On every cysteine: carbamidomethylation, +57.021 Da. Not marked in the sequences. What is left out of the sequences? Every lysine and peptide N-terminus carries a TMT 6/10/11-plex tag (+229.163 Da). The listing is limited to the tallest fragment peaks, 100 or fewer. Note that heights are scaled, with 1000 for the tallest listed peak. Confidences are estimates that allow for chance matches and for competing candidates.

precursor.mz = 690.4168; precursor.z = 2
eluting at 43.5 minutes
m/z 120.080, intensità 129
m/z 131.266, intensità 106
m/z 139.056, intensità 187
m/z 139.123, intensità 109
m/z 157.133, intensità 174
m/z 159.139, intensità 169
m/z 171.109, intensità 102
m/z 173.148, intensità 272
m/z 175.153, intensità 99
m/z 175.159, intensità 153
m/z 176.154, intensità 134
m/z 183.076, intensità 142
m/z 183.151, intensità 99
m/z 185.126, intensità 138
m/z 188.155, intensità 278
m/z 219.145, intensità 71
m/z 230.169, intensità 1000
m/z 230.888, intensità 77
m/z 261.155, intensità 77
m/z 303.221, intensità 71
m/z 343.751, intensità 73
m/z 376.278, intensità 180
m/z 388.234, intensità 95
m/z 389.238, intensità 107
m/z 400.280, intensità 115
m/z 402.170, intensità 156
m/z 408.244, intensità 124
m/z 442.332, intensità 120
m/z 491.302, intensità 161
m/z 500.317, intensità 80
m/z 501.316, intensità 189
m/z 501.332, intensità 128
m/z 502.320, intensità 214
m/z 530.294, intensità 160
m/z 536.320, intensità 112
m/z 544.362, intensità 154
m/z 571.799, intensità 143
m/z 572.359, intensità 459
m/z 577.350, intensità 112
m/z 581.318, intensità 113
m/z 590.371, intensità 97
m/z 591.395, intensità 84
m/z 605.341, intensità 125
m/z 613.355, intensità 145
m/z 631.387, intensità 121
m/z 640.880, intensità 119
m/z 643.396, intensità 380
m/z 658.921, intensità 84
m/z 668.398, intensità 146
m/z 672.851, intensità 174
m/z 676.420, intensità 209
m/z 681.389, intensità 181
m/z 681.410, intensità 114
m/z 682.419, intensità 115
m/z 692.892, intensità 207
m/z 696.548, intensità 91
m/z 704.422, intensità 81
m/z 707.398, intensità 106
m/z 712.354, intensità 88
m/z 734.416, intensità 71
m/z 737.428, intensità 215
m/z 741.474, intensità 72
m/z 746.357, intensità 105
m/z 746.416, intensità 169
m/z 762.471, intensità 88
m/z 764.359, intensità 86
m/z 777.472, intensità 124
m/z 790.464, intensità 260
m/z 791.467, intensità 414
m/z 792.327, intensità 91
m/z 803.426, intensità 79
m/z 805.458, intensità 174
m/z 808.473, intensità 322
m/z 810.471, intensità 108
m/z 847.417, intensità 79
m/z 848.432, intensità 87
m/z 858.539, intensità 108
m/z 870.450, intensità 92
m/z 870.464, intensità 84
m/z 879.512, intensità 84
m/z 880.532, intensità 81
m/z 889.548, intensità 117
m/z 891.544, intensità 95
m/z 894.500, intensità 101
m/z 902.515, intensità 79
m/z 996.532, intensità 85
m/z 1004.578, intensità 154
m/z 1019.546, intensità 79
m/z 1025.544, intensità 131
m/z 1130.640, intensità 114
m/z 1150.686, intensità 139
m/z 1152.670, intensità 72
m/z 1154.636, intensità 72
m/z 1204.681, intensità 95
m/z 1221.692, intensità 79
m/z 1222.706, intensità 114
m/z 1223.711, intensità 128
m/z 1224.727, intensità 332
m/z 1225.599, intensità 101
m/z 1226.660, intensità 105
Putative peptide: TGLAAFVDK (99%)
Modified residues: only the fixed ones
Calculated mass: 1378.8226 Da
Matched intensity: 30%
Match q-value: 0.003
Peptide ends: one end was not made by the enzyme
Peak annotations: whole tag 230.169, b4 572.359, b5 643.396, y5 808.473, b6 790.464, y4 737.428, b3 501.316, y1 376.278, y2 491.302, a4 544.362, b8 1004.578, F immonium 120.080, b7 889.548, p-H2O^2 681.410, y3 590.371, b2 388.234, a6 762.471, y6 879.512, a1 303.221

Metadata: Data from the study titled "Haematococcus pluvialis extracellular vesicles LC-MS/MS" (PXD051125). Peptides were generated by digestion with trypsin.